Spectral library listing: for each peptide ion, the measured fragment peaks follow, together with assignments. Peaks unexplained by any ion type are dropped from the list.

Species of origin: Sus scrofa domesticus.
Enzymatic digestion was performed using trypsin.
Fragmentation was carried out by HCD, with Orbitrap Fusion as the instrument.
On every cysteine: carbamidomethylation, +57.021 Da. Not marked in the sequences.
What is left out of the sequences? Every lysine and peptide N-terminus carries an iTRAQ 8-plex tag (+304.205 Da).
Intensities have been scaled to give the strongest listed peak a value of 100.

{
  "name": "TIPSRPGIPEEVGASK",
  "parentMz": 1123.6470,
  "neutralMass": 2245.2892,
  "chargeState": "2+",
  "peak_list": [[305.210,58,"whole tag"],[406.257,97,"b1"],[451.315,79,"y1"],[491.345,27,"a2"],[501.330,34,"b2-H2O"],[519.339,100,"b2"],[538.348,41,"y2"],[609.392,14,"y3"],[666.402,39,"y4"],[842.487,14,"b5-NH3"],[854.972,22,"b14^2+"],[859.525,21,"b5"],[864.467,13,"y14^2+"],[1098.684,39,"a8"],[1102.608,18,"y8-H2O"],[1109.646,21,"b8-NH3"],[1114.637,31,"p-H2O^2+"],[1120.609,33,"y8"],[1126.683,29,"b8"],[1387.770,18,"y11"],[1481.837,21,"b11"],[1709.955,16,"y14-H2O"],[1727.970,45,"y14"]]
}
Conf.: 0.99

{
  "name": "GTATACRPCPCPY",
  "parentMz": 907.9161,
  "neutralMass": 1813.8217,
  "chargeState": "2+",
  "peak_list": [[133.043,8,"imm C(cam)"],[279.134,98,"y2"],[362.228,100,"b1"],[435.284,14,"a2"],[439.168,12,"y3"],[445.263,22,"b2-H2O"],[463.277,38,"b2"],[506.318,8,"a3"],[511.770,8,"b7^2+"],[515.171,19,"internal PCPC"],[534.314,32,"b3"],[536.216,31,"y4"],[617.353,13,"b4-H2O"],[635.358,19,"b4"],[640.309,14,"b9^2+"],[688.380,10,"b5-H2O"],[706.402,23,"b5"],[768.849,28,"b11^2+"],[793.302,26,"y6"],[866.430,8,"b6"],[898.912,16,"p-H2O^2+"],[949.408,15,"y7"],[1005.504,30,"b7-NH3"],[1022.536,15,"b7"],[1109.428,16,"y8"],[1180.471,24,"y9"],[1262.593,9,"b9-NH3"],[1281.516,30,"y10"],[1352.549,39,"y11"],[1453.609,25,"y12"]]
}
Conf.: 0.99